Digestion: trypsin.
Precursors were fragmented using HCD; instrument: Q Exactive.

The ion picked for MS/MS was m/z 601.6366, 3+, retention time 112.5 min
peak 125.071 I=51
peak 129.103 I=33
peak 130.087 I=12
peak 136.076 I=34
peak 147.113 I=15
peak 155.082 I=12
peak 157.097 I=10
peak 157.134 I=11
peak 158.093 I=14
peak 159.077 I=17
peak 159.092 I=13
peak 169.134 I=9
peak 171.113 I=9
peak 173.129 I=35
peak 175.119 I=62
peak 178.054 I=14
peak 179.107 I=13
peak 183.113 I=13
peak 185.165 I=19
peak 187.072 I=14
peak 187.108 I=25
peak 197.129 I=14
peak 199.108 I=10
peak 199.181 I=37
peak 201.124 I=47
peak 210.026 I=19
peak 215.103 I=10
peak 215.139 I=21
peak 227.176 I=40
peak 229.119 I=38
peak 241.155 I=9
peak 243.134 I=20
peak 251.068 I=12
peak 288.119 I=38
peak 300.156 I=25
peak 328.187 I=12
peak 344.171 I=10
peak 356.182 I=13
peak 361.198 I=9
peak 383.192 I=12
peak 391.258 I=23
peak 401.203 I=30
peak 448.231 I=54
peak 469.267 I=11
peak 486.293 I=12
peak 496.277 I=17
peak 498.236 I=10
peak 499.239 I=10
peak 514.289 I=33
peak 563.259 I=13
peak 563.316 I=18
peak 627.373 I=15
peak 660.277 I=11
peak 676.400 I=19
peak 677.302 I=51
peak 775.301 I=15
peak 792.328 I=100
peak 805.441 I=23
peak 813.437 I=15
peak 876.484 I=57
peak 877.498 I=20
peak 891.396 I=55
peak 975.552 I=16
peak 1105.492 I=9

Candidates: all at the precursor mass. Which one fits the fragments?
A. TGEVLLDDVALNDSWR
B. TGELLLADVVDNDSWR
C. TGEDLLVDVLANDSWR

Select B (TGELLLADVVDNDSWR). Matched b and y ions per candidate: 7 for A, 14 for B and 7 for C.

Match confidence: almost certain
Fragment annotation: 175.12 -> y1 | 361.20 -> y2 | 448.23 -> y3 | 563.26 -> y4 | 677.30 -> y5 | 792.33 -> y6 | 891.40 -> y7 | 1105.49 -> y9 | 159.08 -> b2 | 288.12 -> b3 | 401.20 -> b4 | 514.29 -> b5 | 627.37 -> b6 | 813.44 -> b8 | 158.09 -> y1-NH3 | 344.17 -> y2-NH3 | 660.28 -> y5-NH3 | 775.30 -> y6-NH3 | 383.19 -> b4-H2O | 496.28 -> b5-H2O | 486.29 -> a5 | 187.07 -> int GE | 187.11 -> int DV-CO | 199.18 -> int LL-CO | 215.10 -> int DV | 215.14 -> int EL-CO | 227.18 -> int LL | 243.13 -> int EL | 300.16 -> int GEL | 159.09 -> Imm-W